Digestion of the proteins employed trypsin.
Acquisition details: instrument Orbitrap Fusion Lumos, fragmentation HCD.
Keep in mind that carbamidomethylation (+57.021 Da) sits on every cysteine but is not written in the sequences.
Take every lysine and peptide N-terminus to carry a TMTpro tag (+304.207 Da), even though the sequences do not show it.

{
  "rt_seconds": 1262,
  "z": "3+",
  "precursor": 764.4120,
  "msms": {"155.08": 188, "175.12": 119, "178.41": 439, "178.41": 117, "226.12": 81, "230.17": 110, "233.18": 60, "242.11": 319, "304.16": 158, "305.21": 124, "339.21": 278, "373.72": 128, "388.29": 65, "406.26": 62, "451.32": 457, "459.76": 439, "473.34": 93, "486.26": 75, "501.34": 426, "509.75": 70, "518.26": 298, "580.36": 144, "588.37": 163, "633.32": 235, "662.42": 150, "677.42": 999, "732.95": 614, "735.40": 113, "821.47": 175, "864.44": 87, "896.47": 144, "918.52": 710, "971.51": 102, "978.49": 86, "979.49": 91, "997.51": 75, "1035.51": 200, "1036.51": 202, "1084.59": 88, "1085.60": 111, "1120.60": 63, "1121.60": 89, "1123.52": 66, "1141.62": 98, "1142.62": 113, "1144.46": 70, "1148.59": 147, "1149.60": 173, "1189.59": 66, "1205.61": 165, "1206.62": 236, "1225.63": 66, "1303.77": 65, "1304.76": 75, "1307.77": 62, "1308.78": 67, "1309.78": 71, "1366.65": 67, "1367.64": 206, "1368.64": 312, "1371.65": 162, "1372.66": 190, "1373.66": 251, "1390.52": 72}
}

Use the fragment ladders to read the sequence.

Neutral mass 2290.214 Da (precursor m/z 764.4120, 3+).

Start at 19.018 (water plus a proton) and follow the y series from the C-terminus:
y1 451.32: +432.30 = K(+304.21)
y2 580.36: +129.04 = E
y3 677.42: +97.06 = P
y5 821.47: +144.05 = possibly G + S (order not shown)
y6 918.52: +97.05 = P
Last y -> MH+ (whole peptide): 1372.70 = a stretch that the mass alone does not identify

b ladder, starting at 1.007 for a proton, read from the N-terminus:
b2 501.34: +500.33 = possibly P + V, after taking off the terminal +304.21 (order not shown)
b3 588.37: +87.03 = S
b4 735.40: +147.03 = M(+15.99)
b5 864.44: +129.04 = E
b6 978.49: +114.05 = N
b7 1035.51: +57.02 = G
b8 1148.59: +113.08 = L/I
b9 1205.61: +57.02 = G

Between the cleavages of b 1205.61 and y 918.52, by the precursor mass: 168.10 = possibly A + P (order not shown)

Putting the steps together: {500.33}SM(ox)ENGLG{168.10}P{144.05}PEK. This is not a full sequence. L stands for leucine or isoleucine, which have the same mass.

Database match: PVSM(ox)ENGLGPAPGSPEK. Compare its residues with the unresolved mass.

(tmtpro)-PV weighs 500.328, for the gap of 500.33.
PA weighs 168.090, for the gap of 168.10.
GS weighs 144.053, for the gap of 144.05.
Total: 2290.212 Da calculated, 2290.214 Da from the precursor.

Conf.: confident
Identified fragments: 155.08 internal GP, 226.12 internal GPA, 242.11 internal PGS, 305.21 intact tag, 339.21 y3^2, 373.72 y4-H2O^2, 451.32 y1, 459.76 y6^2, 473.34 a2, 501.34 b2, 580.36 y2, 588.37 b3, 677.42 y3, 735.40 b4, 821.47 y5, 864.44 b5, 918.52 y6, 971.51 b7-CH4SO, 978.49 b6, 979.49 b6 M+1, 1035.51 b7, 1036.51 b7 M+1, 1084.59 b8-CH4SO, 1085.60 b8-CH4SO M+1, 1120.60 a8, 1141.62 b9-CH4SO, 1142.62 b9-CH4SO M+1, 1148.59 b8, 1149.60 b8 M+1, 1205.61 b9, 1206.62 b9 M+1